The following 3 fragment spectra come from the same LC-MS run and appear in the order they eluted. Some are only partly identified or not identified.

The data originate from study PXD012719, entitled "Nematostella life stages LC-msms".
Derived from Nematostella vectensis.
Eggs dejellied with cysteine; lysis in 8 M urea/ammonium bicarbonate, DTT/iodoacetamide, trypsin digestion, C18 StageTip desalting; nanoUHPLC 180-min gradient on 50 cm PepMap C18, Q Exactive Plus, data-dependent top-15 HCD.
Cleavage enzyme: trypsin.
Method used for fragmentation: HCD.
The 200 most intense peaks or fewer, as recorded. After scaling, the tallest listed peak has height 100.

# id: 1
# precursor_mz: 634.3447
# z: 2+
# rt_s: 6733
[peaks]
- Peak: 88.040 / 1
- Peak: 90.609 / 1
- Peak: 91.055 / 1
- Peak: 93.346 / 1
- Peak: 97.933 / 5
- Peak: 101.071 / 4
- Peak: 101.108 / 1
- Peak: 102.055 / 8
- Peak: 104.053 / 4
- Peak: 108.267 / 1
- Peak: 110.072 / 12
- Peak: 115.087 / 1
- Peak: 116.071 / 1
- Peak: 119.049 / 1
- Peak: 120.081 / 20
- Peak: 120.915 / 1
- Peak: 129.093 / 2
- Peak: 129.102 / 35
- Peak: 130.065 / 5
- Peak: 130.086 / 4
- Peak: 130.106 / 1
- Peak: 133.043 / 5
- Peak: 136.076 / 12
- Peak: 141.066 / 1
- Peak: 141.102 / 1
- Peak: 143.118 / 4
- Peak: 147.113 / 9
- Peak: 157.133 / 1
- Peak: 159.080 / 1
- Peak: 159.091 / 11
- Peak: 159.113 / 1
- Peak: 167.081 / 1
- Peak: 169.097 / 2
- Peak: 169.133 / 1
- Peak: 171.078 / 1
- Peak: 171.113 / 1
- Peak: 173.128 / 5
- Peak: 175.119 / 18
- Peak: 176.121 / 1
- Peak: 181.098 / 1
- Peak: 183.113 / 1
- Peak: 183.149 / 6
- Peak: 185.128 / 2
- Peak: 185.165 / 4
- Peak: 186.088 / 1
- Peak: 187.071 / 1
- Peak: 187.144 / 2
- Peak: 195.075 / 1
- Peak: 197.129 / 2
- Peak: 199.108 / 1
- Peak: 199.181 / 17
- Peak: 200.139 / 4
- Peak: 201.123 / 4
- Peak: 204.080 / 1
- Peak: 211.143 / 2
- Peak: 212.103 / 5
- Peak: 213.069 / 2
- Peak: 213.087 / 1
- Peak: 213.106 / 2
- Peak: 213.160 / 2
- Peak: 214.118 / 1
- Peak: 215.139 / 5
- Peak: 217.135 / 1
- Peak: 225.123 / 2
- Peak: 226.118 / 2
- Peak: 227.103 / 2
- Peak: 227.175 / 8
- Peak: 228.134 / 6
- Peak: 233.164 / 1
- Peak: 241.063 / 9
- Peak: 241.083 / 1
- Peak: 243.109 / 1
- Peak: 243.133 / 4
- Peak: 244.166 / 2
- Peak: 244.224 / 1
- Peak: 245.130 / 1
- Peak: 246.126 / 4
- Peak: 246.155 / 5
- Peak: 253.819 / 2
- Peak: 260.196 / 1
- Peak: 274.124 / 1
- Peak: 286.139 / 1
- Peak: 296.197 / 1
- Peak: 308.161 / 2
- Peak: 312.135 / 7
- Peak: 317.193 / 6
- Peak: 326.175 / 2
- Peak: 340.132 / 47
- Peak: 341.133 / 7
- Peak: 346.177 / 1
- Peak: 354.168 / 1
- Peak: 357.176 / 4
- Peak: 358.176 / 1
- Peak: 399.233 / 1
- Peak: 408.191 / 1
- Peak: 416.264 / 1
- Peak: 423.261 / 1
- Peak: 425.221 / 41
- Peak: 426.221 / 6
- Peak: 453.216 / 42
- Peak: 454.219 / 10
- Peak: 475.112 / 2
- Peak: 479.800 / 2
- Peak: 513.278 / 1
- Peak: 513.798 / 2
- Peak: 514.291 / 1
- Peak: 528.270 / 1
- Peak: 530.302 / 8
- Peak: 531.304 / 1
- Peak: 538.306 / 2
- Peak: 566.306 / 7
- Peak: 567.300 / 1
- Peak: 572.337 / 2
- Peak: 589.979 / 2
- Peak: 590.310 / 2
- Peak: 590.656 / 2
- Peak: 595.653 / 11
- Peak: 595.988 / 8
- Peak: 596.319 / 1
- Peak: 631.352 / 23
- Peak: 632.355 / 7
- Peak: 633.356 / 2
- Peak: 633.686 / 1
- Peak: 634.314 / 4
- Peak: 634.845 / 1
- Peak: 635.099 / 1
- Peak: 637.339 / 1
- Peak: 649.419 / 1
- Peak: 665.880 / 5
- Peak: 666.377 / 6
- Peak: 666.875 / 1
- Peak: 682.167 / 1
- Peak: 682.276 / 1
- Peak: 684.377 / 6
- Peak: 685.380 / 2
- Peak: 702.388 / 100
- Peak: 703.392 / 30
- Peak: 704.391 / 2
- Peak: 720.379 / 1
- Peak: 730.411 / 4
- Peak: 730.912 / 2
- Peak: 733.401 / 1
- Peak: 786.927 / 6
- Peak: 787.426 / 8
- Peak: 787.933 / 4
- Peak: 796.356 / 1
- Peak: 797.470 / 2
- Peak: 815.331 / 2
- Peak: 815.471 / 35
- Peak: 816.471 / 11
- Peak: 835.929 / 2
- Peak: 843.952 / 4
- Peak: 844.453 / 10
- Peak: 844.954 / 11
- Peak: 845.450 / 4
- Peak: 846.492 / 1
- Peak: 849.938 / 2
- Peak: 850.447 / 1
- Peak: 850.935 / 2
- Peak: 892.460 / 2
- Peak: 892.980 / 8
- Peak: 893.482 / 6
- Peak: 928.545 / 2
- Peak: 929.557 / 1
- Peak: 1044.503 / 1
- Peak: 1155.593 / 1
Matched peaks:
- y1, 175.119
- y2, 246.155
- y3, 317.193
- y4, 416.264
- y5, 530.302
- y6, 631.352
- y7, 702.388
- y8, 815.471
- y9, 928.545
- b2, 241.063
- b3, 340.132
- b4, 453.216
- b5, 566.306
- b6, 637.339
- y4-NH3, 399.233
- y5-NH3, 513.278
- y7-H2O, 684.377
- y8-H2O, 797.470
- b7-H2O, 720.379
- a2, 213.069
- a3, 312.135
- a4, 425.221
- a5, 538.306
- internal VA-CO, 143.118
- internal IA-CO, 157.133
- internal PV-CO, 169.133
- internal VA, 171.113
- internal IA, 185.128
- internal VL-CO, 185.165
- internal PV, 197.129
- internal LI-CO, 199.181
- internal VL, 213.160
- internal NV, 214.118
- internal LI, 227.175
- y1 M+1, 176.121
- b3 M+1, 341.133
- a4 M+1, 426.221
- b4 M+1, 454.219
- y5 M+1, 531.304
- y6 M+1, 632.355
- y6 M+2, 633.356
- y7-H2O M+1, 685.380
- y7 M+1, 703.392
- y7 M+2, 704.391
- y8 M+1, 816.471
- y9 M+1, 929.557
ID: C[Pyro-carbamidomethyl]PVLIATNVAAR
Estimated confidence: 75%

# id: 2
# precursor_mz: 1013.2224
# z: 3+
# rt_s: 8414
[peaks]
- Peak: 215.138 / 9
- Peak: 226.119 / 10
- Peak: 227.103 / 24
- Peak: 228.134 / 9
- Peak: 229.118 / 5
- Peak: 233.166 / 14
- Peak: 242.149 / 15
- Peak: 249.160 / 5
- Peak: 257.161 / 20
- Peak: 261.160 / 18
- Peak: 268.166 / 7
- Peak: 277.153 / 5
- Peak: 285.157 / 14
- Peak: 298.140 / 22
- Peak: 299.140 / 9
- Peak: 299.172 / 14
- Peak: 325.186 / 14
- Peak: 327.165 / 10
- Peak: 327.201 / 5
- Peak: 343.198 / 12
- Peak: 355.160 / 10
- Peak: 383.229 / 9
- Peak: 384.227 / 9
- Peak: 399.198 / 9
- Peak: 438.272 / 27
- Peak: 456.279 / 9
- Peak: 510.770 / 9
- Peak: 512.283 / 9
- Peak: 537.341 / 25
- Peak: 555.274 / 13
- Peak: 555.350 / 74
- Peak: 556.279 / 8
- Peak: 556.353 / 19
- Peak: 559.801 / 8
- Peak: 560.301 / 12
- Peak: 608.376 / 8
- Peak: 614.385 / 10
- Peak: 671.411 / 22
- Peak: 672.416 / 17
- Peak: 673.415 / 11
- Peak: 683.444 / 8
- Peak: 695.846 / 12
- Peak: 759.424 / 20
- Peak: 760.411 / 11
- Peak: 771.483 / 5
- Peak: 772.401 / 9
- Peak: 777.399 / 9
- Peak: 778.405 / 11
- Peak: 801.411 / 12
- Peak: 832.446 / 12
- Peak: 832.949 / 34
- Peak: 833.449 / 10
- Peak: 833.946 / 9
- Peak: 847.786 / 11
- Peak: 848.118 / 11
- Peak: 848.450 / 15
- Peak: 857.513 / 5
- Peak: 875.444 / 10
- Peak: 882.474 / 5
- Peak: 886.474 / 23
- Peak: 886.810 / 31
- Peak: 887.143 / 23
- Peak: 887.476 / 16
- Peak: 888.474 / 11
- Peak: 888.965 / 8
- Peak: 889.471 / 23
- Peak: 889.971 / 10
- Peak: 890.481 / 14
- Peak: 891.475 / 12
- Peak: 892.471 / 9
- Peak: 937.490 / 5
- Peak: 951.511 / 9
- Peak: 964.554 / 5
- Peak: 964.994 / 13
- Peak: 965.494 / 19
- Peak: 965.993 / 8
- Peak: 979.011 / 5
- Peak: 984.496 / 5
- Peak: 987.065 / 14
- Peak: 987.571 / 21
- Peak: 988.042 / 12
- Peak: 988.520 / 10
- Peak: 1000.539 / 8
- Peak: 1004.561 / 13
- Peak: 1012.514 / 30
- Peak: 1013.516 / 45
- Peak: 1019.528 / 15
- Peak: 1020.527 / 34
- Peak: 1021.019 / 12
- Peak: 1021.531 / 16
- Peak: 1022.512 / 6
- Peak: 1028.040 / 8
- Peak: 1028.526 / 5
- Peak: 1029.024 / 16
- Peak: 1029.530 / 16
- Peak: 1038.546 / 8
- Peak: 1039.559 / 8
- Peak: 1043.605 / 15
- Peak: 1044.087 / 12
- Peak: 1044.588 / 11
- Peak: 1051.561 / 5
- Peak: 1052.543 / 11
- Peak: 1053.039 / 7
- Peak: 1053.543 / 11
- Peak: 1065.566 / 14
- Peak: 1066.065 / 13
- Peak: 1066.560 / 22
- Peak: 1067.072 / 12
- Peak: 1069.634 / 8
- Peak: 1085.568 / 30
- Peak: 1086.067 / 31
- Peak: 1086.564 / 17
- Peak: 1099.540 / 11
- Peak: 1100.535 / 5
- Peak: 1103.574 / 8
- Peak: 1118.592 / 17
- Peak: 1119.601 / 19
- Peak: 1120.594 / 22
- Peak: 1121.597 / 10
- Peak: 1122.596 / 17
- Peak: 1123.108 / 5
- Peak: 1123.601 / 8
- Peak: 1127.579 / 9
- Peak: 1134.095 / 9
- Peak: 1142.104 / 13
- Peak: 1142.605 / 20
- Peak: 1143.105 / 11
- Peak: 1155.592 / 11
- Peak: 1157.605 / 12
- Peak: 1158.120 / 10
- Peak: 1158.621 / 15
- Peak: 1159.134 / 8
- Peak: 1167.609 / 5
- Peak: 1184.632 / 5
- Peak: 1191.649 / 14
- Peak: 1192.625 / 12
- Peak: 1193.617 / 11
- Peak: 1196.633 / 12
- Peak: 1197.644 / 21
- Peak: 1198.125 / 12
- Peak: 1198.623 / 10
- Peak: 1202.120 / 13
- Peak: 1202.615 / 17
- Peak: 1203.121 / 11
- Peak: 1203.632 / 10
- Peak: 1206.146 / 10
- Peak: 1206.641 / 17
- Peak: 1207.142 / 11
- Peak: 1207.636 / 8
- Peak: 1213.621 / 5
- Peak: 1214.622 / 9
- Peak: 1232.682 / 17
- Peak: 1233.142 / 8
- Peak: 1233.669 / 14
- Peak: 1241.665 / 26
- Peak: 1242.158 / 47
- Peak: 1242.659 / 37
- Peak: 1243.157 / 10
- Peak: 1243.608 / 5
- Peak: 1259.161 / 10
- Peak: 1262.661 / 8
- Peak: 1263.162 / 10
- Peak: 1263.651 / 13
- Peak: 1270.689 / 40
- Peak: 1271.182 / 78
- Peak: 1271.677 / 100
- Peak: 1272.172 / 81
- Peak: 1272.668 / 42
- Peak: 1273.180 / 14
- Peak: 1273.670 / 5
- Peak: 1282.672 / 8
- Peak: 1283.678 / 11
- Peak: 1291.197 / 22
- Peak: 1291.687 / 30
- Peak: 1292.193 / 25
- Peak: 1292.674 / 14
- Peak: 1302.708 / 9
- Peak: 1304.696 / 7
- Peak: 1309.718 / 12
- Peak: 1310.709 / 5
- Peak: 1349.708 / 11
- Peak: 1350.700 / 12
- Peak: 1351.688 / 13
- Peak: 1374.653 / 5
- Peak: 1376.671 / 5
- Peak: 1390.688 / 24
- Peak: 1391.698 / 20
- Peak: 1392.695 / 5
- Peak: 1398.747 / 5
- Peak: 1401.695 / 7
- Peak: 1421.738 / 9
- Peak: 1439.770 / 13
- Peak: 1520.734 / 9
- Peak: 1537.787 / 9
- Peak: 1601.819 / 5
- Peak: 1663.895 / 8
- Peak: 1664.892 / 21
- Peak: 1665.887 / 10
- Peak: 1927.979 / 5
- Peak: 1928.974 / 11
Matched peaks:
- y6, 683.444
- y17, 1928.974
- y17++, 964.994
- y18++, 1029.024
- y19++, 1085.568
- y21++, 1206.146
- y23++, 1291.197
- b3, 242.149
- b4, 343.198
- b5, 456.279
- b6, 555.350
- b21++, 1142.104
- b23++, 1241.665
- y16-H2O++, 882.474
- y18-NH3++, 1020.527
- y21-NH3++, 1197.644
- y23-NH3++, 1282.672
- b4-H2O, 325.186
- b5-H2O, 438.272
- b6-H2O, 537.341
- b7-H2O, 608.376
- b18-H2O, 1927.979
- b23-NH3++, 1233.142
- internal VAQ, 299.172
- b6 M+1, 556.353
- y17++ M+1, 965.494
- y17++ M+2, 965.993
- y18++ M+1, 1029.530
- y19++ M+1, 1086.067
- y19++ M+2, 1086.564
- b21++ M+1, 1142.605
- b21++ M+2, 1143.105
- y21++ M+1, 1206.641
- y21++ M+2, 1207.142
- y21++ M+3, 1207.636
- b23++ M+1, 1242.158
- b23++ M+2, 1242.659
- b23++ M+3, 1243.157
ID: GLATLVAQLLQFQEDNFGHTVAKPPLTK with an M+1 precursor
Estimated confidence: 90%
Modifications: none | Theoretical neutral mass: 3035.6444 Da | Intensity explained: 24% | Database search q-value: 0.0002

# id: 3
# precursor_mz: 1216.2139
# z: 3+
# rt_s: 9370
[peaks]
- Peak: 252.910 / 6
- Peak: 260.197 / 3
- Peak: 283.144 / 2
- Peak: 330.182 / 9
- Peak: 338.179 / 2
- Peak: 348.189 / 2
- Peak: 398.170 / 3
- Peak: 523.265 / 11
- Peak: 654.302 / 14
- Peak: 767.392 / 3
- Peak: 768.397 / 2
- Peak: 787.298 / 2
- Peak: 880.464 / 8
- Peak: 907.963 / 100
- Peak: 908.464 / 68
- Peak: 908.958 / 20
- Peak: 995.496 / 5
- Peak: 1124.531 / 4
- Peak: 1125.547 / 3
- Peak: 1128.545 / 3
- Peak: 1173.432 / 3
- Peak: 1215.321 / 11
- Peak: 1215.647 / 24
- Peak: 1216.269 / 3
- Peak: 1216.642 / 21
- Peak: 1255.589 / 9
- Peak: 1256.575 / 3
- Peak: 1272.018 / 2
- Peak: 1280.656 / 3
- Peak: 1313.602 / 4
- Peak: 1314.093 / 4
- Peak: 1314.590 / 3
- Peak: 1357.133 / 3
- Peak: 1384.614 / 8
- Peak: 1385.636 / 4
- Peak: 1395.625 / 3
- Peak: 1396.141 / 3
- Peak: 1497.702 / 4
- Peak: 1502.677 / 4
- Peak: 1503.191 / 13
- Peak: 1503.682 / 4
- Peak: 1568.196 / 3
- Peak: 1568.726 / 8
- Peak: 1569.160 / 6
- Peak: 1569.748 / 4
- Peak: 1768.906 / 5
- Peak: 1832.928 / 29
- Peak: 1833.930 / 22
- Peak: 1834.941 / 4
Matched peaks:
- y2, 338.179
- y4, 523.265
- y5, 654.302
- y6, 767.392
- y7, 880.464
- y8, 995.496
- y9, 1124.531
- y10, 1255.589
- y11, 1384.614
- y12, 1497.702
- y13, 1568.726
- y24++, 1313.602
- y27++, 1502.677
- y28++, 1568.196
- b3, 348.189
- b3-H2O, 330.182
- internal SFY, 398.170
- y6 M+1, 768.397
- y24++ M+1, 1314.093
- y24++ M+2, 1314.590
- y27++ M+1, 1503.191
- y27++ M+2, 1503.682
ID: ISFYMTNYGEEATHFGSAAALEMEDLIMGQYR with an M+1 precursor
Estimated confidence: 90%
Modifications: none | Theoretical neutral mass: 3644.6262 Da | Intensity explained: 26% | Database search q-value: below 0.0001